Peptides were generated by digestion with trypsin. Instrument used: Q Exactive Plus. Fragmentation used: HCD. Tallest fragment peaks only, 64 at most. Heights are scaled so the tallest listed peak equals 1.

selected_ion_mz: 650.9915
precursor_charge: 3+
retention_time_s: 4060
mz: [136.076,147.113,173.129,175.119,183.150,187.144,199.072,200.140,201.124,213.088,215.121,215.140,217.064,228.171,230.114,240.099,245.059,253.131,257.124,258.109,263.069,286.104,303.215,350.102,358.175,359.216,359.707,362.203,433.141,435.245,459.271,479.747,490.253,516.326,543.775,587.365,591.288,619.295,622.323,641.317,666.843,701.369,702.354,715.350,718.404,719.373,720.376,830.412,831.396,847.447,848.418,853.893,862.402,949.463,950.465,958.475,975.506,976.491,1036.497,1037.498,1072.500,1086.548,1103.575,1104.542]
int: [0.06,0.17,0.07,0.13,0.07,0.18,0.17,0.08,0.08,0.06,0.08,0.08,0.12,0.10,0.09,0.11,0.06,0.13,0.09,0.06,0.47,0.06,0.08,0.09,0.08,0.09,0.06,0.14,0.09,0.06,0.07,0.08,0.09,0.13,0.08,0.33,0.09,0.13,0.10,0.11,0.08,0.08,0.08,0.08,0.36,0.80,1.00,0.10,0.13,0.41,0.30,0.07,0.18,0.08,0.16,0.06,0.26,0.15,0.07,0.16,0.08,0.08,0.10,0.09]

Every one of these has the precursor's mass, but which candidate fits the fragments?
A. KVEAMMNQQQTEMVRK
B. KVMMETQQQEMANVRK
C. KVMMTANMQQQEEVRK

Option B. How many b and y ions does each candidate match? 4 for A, 15 for B and 7 for C.

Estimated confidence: 99%
Peaks accounted for:
847.45	y7
718.40	y6
587.37	y5
975.51	y8
862.40	y14 2+
147.11	y1
619.30	b5
516.33	y4
830.41	y7-NH3
1103.58	y9
228.17	b2
490.25	b4
359.22	b3
543.78	y9-NH3 2+
303.22	y2
666.84	y11 2+
358.18	int TQQ
479.75	y8-NH3 2+
1086.55	y9-NH3
853.89	y14-NH3 2+
958.48	y8-NH3
359.71	y6 2+
Likely co-fragmented peptide: M(+15.99)DSTEPPYSQK [z=2] - b2 263.07, b3 350.10, y3 362.20, y5 622.32, y6 719.37, y7 848.42, y8 949.46, y9 1036.50